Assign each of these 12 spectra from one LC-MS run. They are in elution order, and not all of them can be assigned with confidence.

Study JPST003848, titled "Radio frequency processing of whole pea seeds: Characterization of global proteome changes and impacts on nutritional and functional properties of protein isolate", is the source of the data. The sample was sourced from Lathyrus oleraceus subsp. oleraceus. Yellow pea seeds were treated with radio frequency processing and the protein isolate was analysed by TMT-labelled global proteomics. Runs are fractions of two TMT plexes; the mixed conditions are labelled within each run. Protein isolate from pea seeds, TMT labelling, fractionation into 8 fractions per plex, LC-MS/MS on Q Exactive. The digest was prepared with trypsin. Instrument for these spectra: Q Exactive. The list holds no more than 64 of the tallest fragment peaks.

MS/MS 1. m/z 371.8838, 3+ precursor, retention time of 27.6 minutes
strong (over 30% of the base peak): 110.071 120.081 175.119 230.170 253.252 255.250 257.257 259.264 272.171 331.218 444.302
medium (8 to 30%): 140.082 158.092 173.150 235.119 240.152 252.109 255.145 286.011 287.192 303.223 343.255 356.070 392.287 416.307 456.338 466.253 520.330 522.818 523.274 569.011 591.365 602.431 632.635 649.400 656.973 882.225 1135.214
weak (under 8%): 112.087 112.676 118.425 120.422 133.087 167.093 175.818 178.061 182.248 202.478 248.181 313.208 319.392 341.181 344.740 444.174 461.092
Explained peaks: 110.071 imm(H) | 112.087 imm(R-NH3) | 120.081 imm(F) | 158.092 y1-NH3 | 175.119 y1 | 230.170 whole tag | 235.119 int HP | 252.109 int GGH | 255.145 y2-NH3 | 272.171 y2 | 303.223 a1 | 331.218 b1 | 416.307 a2 | 444.302 b2 | 466.253 y4 | 523.274 y5 | 591.365 b3
Rank 1: [TMT6plex]-TLFGGHPR (fairly confident, 90%)
Modified residues: a TMT 6/10/11-plex tag on the N-terminus
Chemical formula: C48[13C]4H81N14[15N]O12
Bond coverage: 6 of 7
Species: Pisum sativum

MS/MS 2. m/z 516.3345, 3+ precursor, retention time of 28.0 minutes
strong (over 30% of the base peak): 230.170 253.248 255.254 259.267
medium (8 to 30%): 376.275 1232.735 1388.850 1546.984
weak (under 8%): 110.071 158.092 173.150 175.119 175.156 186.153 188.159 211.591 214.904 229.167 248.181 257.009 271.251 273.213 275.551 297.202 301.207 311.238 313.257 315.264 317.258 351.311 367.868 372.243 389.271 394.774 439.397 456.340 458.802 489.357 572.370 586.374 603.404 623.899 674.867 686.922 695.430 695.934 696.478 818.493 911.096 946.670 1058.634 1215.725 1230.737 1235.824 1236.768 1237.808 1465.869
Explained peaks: 230.170 whole tag | 273.213 a1 | 301.207 b1 | 372.243 b2 | 376.275 y1 | 489.357 y2 | 586.374 b7++ | 603.404 y3 | 623.899 y7++ | 818.493 y5 | 1058.634 b6 | 1546.984 precursor
Rank 1: [TMT6plex]-AAK[TMT6plex]SQNLK[TMT6plex] (fairly confident, 90%)
Modified residues: a TMT 6/10/11-plex tag on the N-terminus, a TMT 6/10/11-plex tag on K3 and a TMT 6/10/11-plex tag on K8
Chemical formula: C60[13C]12H126N15[15N]3O18
Bond coverage: 6 of 7
Species: Pisum sativum

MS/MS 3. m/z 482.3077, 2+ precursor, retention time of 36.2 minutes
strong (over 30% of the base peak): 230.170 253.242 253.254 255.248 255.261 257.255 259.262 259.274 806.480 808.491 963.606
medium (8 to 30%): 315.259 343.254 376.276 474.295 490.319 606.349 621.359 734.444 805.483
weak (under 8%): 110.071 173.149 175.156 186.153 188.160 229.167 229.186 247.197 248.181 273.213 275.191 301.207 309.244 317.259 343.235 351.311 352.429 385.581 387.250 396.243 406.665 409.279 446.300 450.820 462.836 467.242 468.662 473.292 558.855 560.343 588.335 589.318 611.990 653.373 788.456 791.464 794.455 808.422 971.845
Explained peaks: nothing assigned
Rank 1: no peptide assigned

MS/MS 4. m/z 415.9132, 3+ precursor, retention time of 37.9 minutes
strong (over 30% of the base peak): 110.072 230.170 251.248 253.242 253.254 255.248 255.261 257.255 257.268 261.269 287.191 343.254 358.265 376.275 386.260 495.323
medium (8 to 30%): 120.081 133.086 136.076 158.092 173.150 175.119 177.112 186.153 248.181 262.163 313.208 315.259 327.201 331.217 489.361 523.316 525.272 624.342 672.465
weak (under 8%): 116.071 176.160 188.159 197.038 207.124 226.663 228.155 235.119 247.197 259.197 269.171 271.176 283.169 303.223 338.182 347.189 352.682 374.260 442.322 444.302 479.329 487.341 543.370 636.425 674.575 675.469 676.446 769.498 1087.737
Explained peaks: 110.072 imm(H) | 230.170 whole tag | 259.197 a1 | 262.163 b3++ | 287.191 b1 | 358.265 a2 | 376.275 y1 | 386.260 b2 | 495.323 a3 | 523.316 b3 | 525.272 y2 | 624.342 y3
Rank 1: [+229.1629]-GVHVVC[+45.9877]K[+229.1629] (leaning, 70%)

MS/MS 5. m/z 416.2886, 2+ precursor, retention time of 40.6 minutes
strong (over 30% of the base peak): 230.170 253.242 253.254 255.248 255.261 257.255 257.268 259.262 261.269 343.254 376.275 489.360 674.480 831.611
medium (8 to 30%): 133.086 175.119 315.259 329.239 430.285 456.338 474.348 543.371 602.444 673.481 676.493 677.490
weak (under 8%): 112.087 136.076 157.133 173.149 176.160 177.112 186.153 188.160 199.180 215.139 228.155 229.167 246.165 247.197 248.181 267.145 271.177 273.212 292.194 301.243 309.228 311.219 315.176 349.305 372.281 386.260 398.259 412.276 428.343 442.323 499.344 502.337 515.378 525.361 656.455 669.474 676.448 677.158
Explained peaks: nothing assigned
Rank 1: unassigned

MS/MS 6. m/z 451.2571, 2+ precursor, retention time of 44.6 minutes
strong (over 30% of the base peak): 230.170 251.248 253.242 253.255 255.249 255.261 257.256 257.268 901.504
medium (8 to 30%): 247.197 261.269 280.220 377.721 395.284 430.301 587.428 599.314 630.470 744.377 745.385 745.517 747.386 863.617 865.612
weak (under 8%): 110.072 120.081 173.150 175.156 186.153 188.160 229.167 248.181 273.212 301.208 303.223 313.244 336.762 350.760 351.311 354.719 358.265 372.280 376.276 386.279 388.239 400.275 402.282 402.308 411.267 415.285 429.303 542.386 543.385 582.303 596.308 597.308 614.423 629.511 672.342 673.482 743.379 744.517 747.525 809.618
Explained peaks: nothing assigned
Rank 1: unassigned

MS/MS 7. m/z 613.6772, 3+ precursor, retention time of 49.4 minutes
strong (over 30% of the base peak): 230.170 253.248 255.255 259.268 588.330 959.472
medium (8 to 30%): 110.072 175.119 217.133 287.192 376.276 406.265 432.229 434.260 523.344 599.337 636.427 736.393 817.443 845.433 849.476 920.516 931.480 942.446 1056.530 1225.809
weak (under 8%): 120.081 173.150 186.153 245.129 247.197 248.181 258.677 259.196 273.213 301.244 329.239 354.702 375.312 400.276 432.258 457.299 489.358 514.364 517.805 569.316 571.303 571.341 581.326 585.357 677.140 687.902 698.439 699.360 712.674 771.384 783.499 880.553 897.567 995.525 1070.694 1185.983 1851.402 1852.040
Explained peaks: nothing assigned
Rank 1: no confident match

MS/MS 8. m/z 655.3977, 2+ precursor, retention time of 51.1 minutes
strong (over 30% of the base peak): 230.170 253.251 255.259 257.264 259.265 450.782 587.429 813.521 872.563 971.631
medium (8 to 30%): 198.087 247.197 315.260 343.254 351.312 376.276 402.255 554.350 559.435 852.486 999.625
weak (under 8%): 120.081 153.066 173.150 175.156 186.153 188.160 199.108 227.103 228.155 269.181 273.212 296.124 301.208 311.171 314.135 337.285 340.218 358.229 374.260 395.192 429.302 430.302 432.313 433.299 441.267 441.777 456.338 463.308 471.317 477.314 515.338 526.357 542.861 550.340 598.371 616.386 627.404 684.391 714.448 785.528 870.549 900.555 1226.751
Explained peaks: nothing assigned
Rank 1: no peptide assigned

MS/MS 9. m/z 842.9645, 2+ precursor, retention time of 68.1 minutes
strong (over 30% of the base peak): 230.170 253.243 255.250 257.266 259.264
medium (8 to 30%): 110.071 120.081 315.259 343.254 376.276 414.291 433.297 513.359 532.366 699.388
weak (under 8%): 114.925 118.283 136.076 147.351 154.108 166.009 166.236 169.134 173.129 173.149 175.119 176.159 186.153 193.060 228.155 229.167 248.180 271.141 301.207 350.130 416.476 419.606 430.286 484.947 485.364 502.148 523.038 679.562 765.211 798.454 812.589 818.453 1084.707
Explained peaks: 136.076 imm(Y) | 230.170 whole tag | 315.259 a1 | 343.254 b1 | 376.276 y1 | 414.291 b2 | 433.297 y2 | 485.364 a3 | 513.359 b3 | 532.366 y3 | 818.453 b6
Rank 1: [+229.1629]-IAVVC[+45.9877]GYGDVGK[+229.1629] (leaning, 80%)

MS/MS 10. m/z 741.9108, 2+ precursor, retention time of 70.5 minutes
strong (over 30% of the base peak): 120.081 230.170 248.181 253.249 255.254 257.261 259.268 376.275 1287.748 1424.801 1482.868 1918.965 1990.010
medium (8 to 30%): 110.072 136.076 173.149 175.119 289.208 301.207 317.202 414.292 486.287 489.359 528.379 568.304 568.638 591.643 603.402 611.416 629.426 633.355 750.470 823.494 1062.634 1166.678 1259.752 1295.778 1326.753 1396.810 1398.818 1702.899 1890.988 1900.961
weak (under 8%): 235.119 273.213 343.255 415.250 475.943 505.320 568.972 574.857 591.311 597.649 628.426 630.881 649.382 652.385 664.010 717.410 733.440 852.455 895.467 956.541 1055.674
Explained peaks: nothing assigned
Rank 1: no reliable match

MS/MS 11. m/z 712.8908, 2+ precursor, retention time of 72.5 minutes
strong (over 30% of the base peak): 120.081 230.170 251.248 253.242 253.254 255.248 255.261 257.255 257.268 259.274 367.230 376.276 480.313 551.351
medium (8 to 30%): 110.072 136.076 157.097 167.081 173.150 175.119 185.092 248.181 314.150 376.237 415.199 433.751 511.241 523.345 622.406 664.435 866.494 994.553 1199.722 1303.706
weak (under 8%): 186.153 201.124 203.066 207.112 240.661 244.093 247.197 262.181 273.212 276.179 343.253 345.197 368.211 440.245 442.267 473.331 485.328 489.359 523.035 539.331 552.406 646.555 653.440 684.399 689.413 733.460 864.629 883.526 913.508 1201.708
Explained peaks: nothing assigned
Rank 1: unassigned

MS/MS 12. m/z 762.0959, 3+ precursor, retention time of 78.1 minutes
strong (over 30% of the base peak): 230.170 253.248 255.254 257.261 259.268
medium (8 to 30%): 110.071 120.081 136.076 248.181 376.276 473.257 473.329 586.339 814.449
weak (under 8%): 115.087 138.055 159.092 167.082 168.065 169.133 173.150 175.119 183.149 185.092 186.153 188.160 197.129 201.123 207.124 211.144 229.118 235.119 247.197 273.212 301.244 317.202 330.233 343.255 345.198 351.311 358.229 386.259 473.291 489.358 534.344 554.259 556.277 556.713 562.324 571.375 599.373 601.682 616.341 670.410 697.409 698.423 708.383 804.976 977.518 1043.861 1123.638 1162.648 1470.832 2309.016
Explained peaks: 136.076 imm(Y) | 230.170 whole tag | 330.233 a1 | 358.229 b1 | 376.276 y1 | 473.257 b2 | 473.329 y2 | 562.324 y6++ | 586.339 b3 | 814.449 b5 | 977.518 b6 | 1123.638 y6 | 1470.832 y9
Rank 1: [+229.1629]-QDLIDYLASGC[+45.9877]K[+229.1629]PK[+229.1629] (fairly confident, 90%)